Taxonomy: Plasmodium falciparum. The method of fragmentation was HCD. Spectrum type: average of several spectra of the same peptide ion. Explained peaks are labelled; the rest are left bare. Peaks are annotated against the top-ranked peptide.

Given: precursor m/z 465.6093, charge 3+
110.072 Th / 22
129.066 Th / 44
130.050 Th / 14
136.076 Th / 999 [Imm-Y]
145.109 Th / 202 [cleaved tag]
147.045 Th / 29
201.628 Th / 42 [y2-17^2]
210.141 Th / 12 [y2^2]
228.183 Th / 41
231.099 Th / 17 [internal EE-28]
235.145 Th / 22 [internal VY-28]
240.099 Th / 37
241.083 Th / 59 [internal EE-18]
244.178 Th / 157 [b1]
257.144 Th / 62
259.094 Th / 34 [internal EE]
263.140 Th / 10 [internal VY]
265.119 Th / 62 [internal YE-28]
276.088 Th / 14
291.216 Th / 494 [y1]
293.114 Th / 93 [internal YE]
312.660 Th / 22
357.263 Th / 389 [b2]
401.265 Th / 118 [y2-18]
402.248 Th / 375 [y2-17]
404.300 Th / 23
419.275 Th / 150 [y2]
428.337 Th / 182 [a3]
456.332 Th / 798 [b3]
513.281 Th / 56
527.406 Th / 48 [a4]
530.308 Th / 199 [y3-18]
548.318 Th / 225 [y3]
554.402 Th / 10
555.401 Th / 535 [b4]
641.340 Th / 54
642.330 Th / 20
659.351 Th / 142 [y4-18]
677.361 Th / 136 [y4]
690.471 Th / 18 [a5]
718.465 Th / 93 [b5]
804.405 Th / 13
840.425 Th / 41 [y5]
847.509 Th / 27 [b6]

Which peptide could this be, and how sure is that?
(itraq4)-VLVVYEEQK(itraq4)
Confidence: 99%
Other possibilities: none

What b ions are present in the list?
b1, b2, b3, b4, b5 and b6.

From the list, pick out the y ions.
y1, y2, y3, y4 and y5.